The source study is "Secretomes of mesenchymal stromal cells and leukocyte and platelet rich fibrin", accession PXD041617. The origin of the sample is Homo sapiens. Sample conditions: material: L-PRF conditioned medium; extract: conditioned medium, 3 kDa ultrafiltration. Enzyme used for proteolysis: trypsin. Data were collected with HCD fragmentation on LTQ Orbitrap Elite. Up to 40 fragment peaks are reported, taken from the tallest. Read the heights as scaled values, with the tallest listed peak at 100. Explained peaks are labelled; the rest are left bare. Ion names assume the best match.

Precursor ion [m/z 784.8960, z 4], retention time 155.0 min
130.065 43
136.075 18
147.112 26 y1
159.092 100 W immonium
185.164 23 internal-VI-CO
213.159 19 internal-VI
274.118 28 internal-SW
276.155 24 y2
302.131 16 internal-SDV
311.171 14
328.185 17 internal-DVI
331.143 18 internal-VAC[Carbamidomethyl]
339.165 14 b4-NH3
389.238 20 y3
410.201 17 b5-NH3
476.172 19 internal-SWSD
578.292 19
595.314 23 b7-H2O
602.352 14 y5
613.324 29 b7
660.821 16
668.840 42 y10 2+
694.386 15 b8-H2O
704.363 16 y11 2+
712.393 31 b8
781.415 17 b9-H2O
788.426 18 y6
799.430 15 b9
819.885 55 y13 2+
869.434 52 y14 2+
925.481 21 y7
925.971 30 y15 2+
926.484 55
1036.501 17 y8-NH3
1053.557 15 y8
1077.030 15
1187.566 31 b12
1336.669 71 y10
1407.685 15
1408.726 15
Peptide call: QGLGASVVSWSDVIVAC[Carbamidomethyl]APWQHWNVLEK
Chance of being right: 99%
Mods: carbamidomethylation on C17
Precursor mass error: -1.6 ppm
Intensity explained: 80%
Cleavages seen: 16 of 27
Source protein: Integrin alpha-IIb (ITGA2B, P08514)
Residues: 122-149
Residues whose order the peaks leave open: Q1-V7, W10-D12, A16-C17, P19-W20, N24-V25